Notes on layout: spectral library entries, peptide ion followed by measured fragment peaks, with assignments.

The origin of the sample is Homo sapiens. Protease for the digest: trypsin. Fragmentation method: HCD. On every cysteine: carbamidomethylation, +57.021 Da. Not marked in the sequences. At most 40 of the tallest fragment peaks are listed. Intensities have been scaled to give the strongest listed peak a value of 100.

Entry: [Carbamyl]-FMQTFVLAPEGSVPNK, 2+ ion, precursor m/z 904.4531
120.080 20 imm(F)
129.102 15 y1-H2O
147.112 10 y1
163.086 9 a1
175.118 9
191.080 26 b1
212.102 29 internal-PN
213.086 7
227.101 8 internal-PE
230.114 14 internal-QT
260.105 23 internal-MQ
261.155 13 y2
284.123 14 internal-PEG
322.121 16 b2
340.195 8 y3-H2O
341.180 8 y3-NH3
343.140 20 internal-MQT-H2O
358.207 100 y3
361.151 10 internal-MQT
407.172 10
450.178 10 b3
452.213 14
457.275 8 y4
470.222 9 internal-PEGSV
490.210 15
508.221 8 internal-MQTF
523.246 12
533.216 67 b4-H2O
551.225 33 b4
601.326 13 y6
636.332 7
680.282 72 b5-H2O
698.293 15 b5
797.365 19 b6
827.421 85 y8
898.458 54 y9
1011.544 45 y10
1110.607 21 y11
1257.681 15 y12
1358.735 13 y13
Probability: 99%